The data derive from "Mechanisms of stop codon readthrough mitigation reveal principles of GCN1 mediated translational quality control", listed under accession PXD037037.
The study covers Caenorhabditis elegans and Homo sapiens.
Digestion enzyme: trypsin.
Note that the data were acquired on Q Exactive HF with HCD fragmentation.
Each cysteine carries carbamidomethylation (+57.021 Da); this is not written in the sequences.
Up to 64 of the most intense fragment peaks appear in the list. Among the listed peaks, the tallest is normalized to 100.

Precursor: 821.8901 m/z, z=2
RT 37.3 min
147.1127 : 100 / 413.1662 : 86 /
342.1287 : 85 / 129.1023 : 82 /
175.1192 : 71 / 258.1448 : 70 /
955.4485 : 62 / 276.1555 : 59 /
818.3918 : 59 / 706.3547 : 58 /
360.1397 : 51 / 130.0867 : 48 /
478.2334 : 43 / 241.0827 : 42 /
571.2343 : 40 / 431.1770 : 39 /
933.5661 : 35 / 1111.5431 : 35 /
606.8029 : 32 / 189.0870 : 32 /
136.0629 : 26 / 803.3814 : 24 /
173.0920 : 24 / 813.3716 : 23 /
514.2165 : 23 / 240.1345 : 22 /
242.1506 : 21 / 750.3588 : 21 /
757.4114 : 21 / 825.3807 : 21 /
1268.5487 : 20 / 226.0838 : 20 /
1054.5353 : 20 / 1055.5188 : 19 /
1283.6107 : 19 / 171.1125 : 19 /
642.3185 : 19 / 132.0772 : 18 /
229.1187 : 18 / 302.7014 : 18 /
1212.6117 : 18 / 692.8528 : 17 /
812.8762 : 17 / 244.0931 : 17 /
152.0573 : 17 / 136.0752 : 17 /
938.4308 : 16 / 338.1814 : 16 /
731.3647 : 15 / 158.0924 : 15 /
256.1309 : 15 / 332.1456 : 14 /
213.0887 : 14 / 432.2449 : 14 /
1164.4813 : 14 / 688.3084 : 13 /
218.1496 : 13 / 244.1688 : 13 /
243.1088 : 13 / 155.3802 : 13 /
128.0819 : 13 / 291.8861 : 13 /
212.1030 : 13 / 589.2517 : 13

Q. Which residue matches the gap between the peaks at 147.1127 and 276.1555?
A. Spacing 129.0428 -> glutamate (E), residue mass 129.0426.

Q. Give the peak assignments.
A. y1 +K = 147.1127, y2 +E = 276.1555, y4 +GV = 432.2449, y7 +NAN = 731.3647, y8 +S = 818.3918, y9 +H = 955.4485, y9 2+ = 478.2334, y10 +V = 1054.5353, y11 +G = 1111.5431, y12 +T = 1212.6117, y12 2+ = 606.8029, y13 +A = 1283.6107, y13 2+ = 642.3185, y14 2+ +T = 692.8528, y15 2+ +D = 750.3588, b3 +(+42.01)-TDT = 360.1397, b4 +A = 431.1770, b6 +TG = 589.2517, b7 +V = 688.3084, b8 +H = 825.3807, b13 = 1268.5487, y1-H2O = 129.1023, y1-NH3 = 130.0867, y2-H2O = 258.1448, y9-NH3 = 938.4308, b2-H2O = 241.0827, b3-H2O = 342.1287, b4-H2O = 413.1662, b5-H2O = 514.2165, b6-H2O = 571.2343, a3 = 332.1456, parent-H2O 2+ = 812.8762, parent-NH3 2+ = 813.3716, internal TA = 173.0920, internal VE = 229.1187, internal ANG = 243.1088

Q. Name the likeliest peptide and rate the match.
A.
1. (+42.01)-TDTATGVHSNANGVEK 99%

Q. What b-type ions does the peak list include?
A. b3, b4, b6, b7, b8 and b13.

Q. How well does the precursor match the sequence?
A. Error +3.8 ppm vs. calculated m/z 821.8870.

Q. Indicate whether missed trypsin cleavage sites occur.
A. It has none.